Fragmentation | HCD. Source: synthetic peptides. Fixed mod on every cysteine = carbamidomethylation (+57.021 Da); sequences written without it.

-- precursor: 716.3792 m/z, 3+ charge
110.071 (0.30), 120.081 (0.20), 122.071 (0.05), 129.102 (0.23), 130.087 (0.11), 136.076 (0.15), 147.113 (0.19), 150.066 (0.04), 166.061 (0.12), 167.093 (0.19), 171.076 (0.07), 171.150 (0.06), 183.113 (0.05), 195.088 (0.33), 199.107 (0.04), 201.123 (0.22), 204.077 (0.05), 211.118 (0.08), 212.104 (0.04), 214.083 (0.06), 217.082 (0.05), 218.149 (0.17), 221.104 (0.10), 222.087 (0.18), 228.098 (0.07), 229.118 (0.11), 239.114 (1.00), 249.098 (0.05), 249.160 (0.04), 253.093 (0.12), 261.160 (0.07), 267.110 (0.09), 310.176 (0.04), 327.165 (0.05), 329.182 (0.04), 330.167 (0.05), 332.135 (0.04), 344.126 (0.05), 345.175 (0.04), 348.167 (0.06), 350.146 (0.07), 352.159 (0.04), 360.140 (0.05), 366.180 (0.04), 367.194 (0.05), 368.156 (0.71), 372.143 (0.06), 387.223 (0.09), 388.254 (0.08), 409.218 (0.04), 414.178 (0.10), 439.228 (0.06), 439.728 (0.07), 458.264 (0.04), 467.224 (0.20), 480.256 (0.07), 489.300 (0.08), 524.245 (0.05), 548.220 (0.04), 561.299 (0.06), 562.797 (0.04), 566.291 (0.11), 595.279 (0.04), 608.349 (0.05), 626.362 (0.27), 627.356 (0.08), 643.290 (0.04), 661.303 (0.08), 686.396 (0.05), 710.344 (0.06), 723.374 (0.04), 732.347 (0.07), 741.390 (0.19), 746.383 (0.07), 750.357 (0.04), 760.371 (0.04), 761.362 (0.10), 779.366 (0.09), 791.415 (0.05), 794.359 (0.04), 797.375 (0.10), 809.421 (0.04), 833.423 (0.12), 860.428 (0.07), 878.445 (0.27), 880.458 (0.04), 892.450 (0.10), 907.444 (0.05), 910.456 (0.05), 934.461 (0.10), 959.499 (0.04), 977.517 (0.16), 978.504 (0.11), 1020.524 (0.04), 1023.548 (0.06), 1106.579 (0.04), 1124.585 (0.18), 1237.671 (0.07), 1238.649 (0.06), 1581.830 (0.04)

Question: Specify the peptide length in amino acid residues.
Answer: 20 residues in total.

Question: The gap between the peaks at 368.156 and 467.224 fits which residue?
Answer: The two peaks differ by 99.068; this matches valine (V), residue mass 99.068.

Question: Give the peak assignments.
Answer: 110.071 imm. H, 120.081 imm. F, 129.102 y1-H2O, 130.087 y1-NH3, 147.113 y1, 201.123 y2-NH3, 211.118 a2, 218.149 y2, 221.104 b2-H2O, 229.118 internal-EV, 239.114 b2, 249.098 internal-HE-H2O, 253.093 internal-HD, 261.160 internal-LF, 267.110 internal-HE, 345.175 internal-GSSL, 348.167 internal-HEV-H2O, 350.146 b3-H2O, 352.159 internal-VHD, 366.180 internal-HEV, 368.156 b3, 388.254 y4, 409.218 internal-HTGL, 439.228 a4, 439.728 y8++, 467.224 b4, 480.256 y9-H2O++, 489.300 y5, 562.797 y10++, 566.291 b5, 608.349 y6-H2O, 626.362 y6, 710.344 b7, 723.374 y7-H2O, 741.390 y7, 779.366 b8-H2O, 791.415 y15++, 797.375 b8, 860.428 y8-H2O, 878.445 y8, 892.450 b9-H2O, 910.456 b9, 959.499 y9-H2O, 977.517 y9, 1023.548 b10, 1106.579 y10-H2O, 1124.585 y10, 1237.671 y11, 1581.830 y15

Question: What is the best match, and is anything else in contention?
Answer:
  THEVVGSSLLFVHDHTGLAK, 99%

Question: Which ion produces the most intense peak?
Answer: mz=239.114; ion=b2; description=the first 2 residues (TH), charge 1+

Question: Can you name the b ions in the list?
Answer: b2, b3, b4, b5, b7, b8, b9 and b10.

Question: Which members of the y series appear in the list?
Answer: y1, y2, y4, y5, y6, y7, y8, y9, y10, y11 and y15.